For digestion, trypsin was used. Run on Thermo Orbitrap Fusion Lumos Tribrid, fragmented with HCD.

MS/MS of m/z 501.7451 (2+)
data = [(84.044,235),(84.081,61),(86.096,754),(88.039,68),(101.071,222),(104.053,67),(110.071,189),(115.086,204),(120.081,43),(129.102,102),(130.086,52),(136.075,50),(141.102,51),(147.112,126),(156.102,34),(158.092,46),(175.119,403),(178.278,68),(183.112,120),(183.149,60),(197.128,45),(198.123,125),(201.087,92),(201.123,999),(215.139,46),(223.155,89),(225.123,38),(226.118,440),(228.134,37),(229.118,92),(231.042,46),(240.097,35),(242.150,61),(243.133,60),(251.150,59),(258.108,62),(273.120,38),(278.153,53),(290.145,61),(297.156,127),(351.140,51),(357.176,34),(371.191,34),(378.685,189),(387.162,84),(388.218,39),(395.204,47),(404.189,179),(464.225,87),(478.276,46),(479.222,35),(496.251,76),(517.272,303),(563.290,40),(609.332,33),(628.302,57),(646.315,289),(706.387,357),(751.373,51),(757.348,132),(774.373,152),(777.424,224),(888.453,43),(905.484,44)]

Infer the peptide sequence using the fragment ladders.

Precursor m/z = 501.7451, charge = 2+, neutral mass = 1001.476 Da.

Reading the y ions from the C-terminus, with water plus a proton (19.018) as the start:
y1 175.119: +156.101 = R
y2 290.145: +115.026 = D
y3 404.189: +114.044 = N
y4 517.272: +113.083 = L/I
y5 646.315: +129.043 = E
y6 774.373: +128.058 = Q
Step from the last y ion to MH+: 228.11 = possibly D + L/I, or E + V, or M + P

b series from the N-terminal end, starting value H+ (1.007):
b2 229.118: +228.111 = possibly D + L/I, or E + V, or M + P
b3 357.176: +128.058 = Q

Combined: <gap 228.111>QELNDR. These steps give only the mass of each gap. L is written for L/I.

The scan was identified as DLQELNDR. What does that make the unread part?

DL accounts for the 228.111 gap (calc. 228.111).
Total: 1001.478 Da calculated, 1001.476 Da from the precursor.

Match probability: 99%
Labelled peaks: {"201.12": "a(2)", "86.10": "L/I immonium", "175.12": "y(1)", "517.27": "y(4)", "646.32": "y(5)", "84.04": "E-H2O immonium", "101.07": "Q immonium", "378.69": "y(6)-H2O(2+)", "404.19": "y(3)", "774.37": "y(6)", "757.35": "y(6)-NH3", "229.12": "b(2)", "387.16": "y(3)-NH3", "88.04": "a(1)", "258.11": "internal-QE", "290.15": "y(2)", "242.15": "internal-LQ", "243.13": "internal-EL", "628.30": "y(5)-H2O", "215.14": "internal-EL-CO", "158.09": "y(1)-NH3", "273.12": "y(2)-NH3", "225.12": "internal-EL-H2O", "228.13": "internal-LN", "240.10": "internal-QE-H2O", "371.19": "internal-LQE", "357.18": "b(3)"}